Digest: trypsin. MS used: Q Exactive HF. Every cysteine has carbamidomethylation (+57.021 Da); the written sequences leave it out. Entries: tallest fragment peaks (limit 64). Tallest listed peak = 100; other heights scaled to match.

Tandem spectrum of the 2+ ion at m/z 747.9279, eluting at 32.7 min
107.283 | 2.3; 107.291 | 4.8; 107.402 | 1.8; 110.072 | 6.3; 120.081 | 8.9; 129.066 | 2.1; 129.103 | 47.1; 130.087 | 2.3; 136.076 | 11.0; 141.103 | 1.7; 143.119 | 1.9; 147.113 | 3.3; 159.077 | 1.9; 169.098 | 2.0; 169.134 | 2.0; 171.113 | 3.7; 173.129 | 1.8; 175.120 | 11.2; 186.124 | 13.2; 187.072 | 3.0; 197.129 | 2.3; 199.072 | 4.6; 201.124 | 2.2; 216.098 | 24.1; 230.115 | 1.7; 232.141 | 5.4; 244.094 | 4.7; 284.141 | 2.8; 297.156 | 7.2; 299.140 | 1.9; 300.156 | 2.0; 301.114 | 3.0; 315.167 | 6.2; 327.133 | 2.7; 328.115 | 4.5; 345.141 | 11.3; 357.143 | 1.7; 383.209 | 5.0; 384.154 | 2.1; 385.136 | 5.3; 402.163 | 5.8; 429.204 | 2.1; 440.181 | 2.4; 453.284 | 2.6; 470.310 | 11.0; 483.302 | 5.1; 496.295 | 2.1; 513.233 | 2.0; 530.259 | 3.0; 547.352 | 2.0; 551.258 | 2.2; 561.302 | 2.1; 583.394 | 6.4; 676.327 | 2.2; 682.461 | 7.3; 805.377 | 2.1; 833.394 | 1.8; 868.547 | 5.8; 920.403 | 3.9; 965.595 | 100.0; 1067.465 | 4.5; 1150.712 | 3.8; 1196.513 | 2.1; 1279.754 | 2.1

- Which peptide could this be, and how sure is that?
  1) TNEGKPWVLPVVR (prob. 0.99)

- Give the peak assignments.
  175.120: y(1) +R, 470.310: y(4) +PVV, 583.394: y(5) +L, 682.461: y(6) +V, 868.547: y(7) +W, 965.595: y(8) +P, 483.302: y(8)^2, 547.352: y(9)^2 +K, 1150.712: y(10) +G, 1279.754: y(11) +E, 216.098: b(2) +TN, 345.141: b(3) +E, 402.163: b(4) +G, 530.259: b(5) +K, 453.284: y(4)-NH3, 199.072: b(2)-NH3, 327.133: b(3)-H2O, 328.115: b(3)-NH3, 384.154: b(4)-H2O, 385.136: b(4)-NH3, 513.233: b(5)-NH3, 159.077: int(EG-CO), 169.134: int(PV-CO), 186.124: int(GK), 187.072: int(EG), 197.129: int(PV), 244.094: int(NE), 284.141: int(PW), 297.156: int(EGK-H2O), 301.114: int(NEG), 315.167: int(EGK), 383.209: int(PWV), 496.295: int(PWVL)
Probably co-isolated: LGEEFDEDTLDGR, charge 2, m/z 748.33; its peaks: 171.113: b(2), 232.141: y(2), 300.156: b(3), 561.302: y(5), 676.327: y(6), 805.377: y(7), 920.403: y(8), 1067.465: y(9), 1196.513: y(10)